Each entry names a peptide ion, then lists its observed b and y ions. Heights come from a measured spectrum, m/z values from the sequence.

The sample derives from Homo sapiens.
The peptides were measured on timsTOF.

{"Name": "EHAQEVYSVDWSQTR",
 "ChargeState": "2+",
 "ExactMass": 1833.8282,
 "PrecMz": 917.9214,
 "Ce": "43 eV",
 "mz_array": [338.146, 677.337, 1141.527, 491.257, 978.464, 792.363, 595.247, 944.411, 1043.479, 267.109, 1240.596, 694.315, 1369.638, 466.204],
 "intensity_array": [100, 96, 89, 86, 80, 73, 62, 56, 54, 51, 46, 35, 12, 11],
 "annotation": ["b3", "y5", "y9", "y4", "y8", "y6", "b5", "b8", "b9", "b2", "y10", "b6", "y11", "b4"]}

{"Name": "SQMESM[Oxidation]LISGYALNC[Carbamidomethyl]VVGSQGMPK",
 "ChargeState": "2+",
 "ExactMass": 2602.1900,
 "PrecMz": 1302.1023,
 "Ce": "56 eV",
 "mz_array": [803.408, 902.476, 710.248, 704.340, 432.228, 936.417, 560.286, 1062.507, 1023.449, 1667.788, 823.332, 1176.550],
 "intensity_array": [100, 99, 89, 88, 84, 82, 71, 61, 51, 42, 11, 10],
 "annotation": ["y8", "y9", "b6", "y7", "y4", "b8", "y5", "y10", "b9", "y16", "b7", "y11"]}

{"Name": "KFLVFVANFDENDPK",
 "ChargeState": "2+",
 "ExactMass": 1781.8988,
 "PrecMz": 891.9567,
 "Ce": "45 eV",
 "mz_array": [734.460, 389.255, 488.323, 244.166, 717.305, 602.278, 1049.453, 864.373, 1539.748, 1181.635, 635.392, 978.416],
 "intensity_array": [100, 87, 67, 59, 48, 41, 38, 36, 34, 27, 19, 8],
 "annotation": ["b6", "b3", "b4", "y2", "y6", "y5", "y9", "y7", "b13", "b10", "b5", "y8"]}